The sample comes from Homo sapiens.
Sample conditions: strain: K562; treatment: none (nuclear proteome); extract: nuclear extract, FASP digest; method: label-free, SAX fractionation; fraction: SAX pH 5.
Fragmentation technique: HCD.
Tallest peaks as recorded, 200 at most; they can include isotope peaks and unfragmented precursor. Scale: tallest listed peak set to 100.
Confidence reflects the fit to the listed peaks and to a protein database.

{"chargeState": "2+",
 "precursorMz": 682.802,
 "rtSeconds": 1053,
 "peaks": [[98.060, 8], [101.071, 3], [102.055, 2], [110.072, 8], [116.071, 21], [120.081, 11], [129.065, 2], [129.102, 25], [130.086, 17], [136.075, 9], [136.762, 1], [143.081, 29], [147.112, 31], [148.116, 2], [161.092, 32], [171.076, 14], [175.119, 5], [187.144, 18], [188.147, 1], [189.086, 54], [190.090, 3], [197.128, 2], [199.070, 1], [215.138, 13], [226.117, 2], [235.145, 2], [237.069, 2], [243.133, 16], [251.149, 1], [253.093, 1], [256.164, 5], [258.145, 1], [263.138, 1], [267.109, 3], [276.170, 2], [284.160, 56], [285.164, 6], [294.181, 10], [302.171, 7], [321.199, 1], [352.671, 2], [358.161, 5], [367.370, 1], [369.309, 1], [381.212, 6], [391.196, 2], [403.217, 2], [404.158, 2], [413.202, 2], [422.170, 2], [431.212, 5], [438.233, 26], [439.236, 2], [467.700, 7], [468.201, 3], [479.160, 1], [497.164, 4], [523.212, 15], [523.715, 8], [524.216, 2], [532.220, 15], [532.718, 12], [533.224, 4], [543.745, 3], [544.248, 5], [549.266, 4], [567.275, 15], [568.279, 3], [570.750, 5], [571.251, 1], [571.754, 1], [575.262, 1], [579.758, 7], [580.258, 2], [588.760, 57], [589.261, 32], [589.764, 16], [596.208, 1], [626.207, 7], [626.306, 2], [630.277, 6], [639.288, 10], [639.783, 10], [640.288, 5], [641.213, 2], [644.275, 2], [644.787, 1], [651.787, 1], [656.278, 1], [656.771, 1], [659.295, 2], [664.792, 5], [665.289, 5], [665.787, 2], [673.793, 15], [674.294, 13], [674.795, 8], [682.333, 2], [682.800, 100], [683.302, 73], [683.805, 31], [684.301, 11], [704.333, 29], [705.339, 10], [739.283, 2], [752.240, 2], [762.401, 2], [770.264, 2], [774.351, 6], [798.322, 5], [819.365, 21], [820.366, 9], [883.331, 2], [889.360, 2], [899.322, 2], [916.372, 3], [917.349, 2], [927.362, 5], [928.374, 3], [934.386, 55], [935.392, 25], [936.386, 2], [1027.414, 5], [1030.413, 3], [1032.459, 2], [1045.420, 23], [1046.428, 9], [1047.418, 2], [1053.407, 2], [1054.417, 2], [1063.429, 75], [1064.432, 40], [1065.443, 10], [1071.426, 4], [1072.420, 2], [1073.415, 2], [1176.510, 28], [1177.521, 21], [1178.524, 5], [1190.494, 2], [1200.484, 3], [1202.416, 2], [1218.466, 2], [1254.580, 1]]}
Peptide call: STIEDDHEGSFK
Est. probability: 99%
Close rivals: none found
Calculated monoisotopic mass: 1363.5892 Da
Share of listed intensity explained: 85%
Bonds covered: 11 of 11
Taxon: Homo sapiens
Neutral mass: 1363.589 Da
Labelled peaks: 102.055 Imm-E | 110.072 Imm-H | 120.081 Imm-F | 129.102 y1-H2O | 130.086 y1-NH3 | 147.112 y1 | 148.116 y1 isotope | 161.092 a2 | 171.076 b2-H2O | 187.144 internal TI-CO | 188.147 internal TI-CO isotope | 189.086 b2 | 190.090 b2 isotope | 197.128 internal TI-H2O | 215.138 internal TI | 243.133 internal IE | 253.093 internal DH | 267.109 internal HE | 276.170 y2-H2O | 284.160 b3-H2O | 285.164 b3-H2O isotope | 294.181 y2 | 302.171 b3 | 352.671 y6^2 | 358.161 internal IED | 381.212 y3 | 403.217 a4 | 413.202 b4-H2O | 431.212 b4 | 438.233 y4 | 439.236 y4 isotope | 467.700 y8^2 | 468.201 y8^2 isotope | 497.164 internal EDDH | 523.212 y9-H2O^2 | 523.715 y9-H2O^2 isotope | 524.216 y9-H2O^2 2nd isotope | 532.220 y9^2 | 532.718 y9^2 isotope | 533.224 y9^2 2nd isotope | 549.266 y5-H2O | 567.275 y5 | 568.279 y5 isotope | 579.758 y10-H2O^2 | 580.258 y10-H2O^2 isotope | 588.760 y10^2 | 589.261 y10^2 isotope | 589.764 y10^2 2nd isotope | 630.277 y11-H2O^2 | 639.288 y11^2 | 673.793 prec-H2O^2 | 674.294 prec-H2O^2 isotope | 674.795 prec-H2O^2 2nd isotope | 682.800 prec^2 | 683.302 prec^2 isotope | 683.805 prec^2 2nd isotope | 684.301 prec^2 3rd isotope | 704.333 y6 | 705.339 y6 isotope | 798.322 b7 | 819.365 y7 | 820.366 y7 isotope | 916.372 y8-H2O | 927.362 b8 | 934.386 y8 | 935.392 y8 isotope | 1045.420 y9-H2O | 1046.428 y9-H2O isotope | 1053.407 b10-H2O | 1054.417 b10-H2O isotope | 1063.429 y9 | 1064.432 y9 isotope | 1065.443 y9 2nd isotope | 1071.426 b10 | 1072.420 b10 isotope | 1073.415 b10 2nd isotope | 1176.510 y10 | 1177.521 y10 isotope | 1178.524 y10 2nd isotope | 1200.484 b11-H2O